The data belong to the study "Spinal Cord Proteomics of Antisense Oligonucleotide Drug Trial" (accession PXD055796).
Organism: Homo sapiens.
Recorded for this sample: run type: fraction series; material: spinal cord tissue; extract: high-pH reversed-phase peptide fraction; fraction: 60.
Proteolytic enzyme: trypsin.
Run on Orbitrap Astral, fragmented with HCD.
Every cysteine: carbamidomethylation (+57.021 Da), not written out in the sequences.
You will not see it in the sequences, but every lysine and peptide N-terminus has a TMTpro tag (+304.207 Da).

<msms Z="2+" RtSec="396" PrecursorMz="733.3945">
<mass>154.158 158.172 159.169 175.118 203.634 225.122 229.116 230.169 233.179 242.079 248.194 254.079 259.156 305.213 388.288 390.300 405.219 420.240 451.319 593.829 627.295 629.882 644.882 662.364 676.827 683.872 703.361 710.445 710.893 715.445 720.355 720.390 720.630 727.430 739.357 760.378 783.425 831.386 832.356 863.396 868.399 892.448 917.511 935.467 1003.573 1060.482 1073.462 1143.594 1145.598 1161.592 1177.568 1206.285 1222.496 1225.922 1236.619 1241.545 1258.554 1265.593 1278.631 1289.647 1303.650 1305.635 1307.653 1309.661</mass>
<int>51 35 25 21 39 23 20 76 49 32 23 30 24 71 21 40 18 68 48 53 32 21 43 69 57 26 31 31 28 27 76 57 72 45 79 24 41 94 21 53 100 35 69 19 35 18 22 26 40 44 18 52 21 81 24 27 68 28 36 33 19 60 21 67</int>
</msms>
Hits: no confident match